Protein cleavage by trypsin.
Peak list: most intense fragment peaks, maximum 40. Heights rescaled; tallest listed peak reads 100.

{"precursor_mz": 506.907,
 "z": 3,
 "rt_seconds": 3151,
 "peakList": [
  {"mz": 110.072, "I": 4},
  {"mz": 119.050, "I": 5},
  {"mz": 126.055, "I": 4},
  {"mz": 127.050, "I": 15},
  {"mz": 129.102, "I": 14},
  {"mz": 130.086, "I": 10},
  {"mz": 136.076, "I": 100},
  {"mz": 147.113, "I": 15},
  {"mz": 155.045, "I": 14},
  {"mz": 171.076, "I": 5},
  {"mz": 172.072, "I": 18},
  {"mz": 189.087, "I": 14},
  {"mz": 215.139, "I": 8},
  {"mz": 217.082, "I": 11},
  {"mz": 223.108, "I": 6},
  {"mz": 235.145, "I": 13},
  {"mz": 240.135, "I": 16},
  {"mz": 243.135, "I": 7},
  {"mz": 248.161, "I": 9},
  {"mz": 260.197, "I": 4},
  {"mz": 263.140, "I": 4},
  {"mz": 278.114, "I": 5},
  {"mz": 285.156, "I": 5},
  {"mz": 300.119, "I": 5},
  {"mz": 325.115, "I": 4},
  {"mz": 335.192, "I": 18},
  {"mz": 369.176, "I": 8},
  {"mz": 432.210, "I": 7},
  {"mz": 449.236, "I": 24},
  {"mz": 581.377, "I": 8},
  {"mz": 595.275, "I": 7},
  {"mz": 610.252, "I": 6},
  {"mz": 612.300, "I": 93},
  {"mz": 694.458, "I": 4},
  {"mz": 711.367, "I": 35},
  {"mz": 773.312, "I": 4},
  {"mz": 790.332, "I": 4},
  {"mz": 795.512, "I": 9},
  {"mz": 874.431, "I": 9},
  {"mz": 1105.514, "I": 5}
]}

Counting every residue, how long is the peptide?
14 residues.

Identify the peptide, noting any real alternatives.
GNLESGSYVYNSTK (confident)

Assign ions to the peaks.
[(136.076, "imm Y"), (612.300, "y5+"), (711.367, "y6+"), (449.236, "y4+"), (172.072, "b2+"), (335.192, "y3+"), (147.113, "y1+"), (189.087, "internal ST"), (129.102, "y1-H2O+"), (155.045, "b2-NH3+"), (235.145, "internal YV-CO"), (217.082, "internal ES"), (130.086, "y1-NH3+"), (874.431, "y7+"), (248.161, "y2+"), (215.139, "internal LE-CO"), (595.275, "y5-NH3+"), (243.135, "internal LE"), (432.210, "y4-NH3+"), (285.156, "b3+"), (278.114, "internal YN"), (1105.514, "y10+"), (171.076, "internal ST-H2O"), (790.332, "b8-H2O+"), (263.140, "internal YV")]

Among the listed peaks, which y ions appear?
y1, y2, y3, y4, y5, y6, y7 and y10.

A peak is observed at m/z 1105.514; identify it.
m/z 1105.514 = y10+; the last 10 residues (SGSYVYNSTK), charge 1+.

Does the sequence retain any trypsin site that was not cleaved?
No, none.

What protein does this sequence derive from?
Elongation factor G (fusA, A0AAE7P4T1, Helicobacter pylori), residues 333 to 346.